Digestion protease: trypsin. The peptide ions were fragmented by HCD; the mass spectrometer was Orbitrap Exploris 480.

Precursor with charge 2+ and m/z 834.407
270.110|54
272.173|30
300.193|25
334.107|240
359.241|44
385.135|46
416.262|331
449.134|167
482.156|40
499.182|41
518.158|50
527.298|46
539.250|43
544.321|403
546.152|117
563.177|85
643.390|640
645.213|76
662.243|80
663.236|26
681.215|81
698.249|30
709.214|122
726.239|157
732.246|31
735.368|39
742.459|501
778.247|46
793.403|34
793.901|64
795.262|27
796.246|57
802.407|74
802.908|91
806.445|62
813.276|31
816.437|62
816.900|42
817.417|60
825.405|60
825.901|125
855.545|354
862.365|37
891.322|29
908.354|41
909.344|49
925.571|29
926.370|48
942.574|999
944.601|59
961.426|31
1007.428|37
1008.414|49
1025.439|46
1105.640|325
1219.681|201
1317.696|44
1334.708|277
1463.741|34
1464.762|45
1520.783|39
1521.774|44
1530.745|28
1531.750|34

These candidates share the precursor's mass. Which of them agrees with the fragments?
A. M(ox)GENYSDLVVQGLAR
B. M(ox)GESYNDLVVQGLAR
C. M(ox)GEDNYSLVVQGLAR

Answer: C

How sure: 0.99
Marked peaks:
- 270.110: b3-CH4SO
- 300.193: internal SLV
- 334.107: b3
- 359.241: y3
- 385.135: b4-CH4SO
- 416.262: y4
- 449.134: b4
- 499.182: b5-CH4SO
- 527.298: y5-NH3
- 544.321: y5
- 546.152: b5-NH3
- 563.177: b5
- 643.390: y6
- 662.243: b6-CH4SO
- 698.249: a6
- 709.214: b6-NH3
- 726.239: b6
- 742.459: y7
- 795.262: b7-H2O
- 796.246: b7-NH3
- 802.407: precursor-CH4SO 2+
- 802.908: precursor-CH4SO 2+ isotope
- 813.276: b7
- 825.405: precursor-H2O 2+
- 825.901: precursor-NH3 2+
- 855.545: y8
- 862.365: b8-CH4SO
- 908.354: b8-H2O
- 942.574: y9
- 961.426: b9-CH4SO
- 1105.640: y10
- 1219.681: y11
- 1334.708: y12
- 1463.741: y13
- 1520.783: y14
- 1521.774: y14 isotope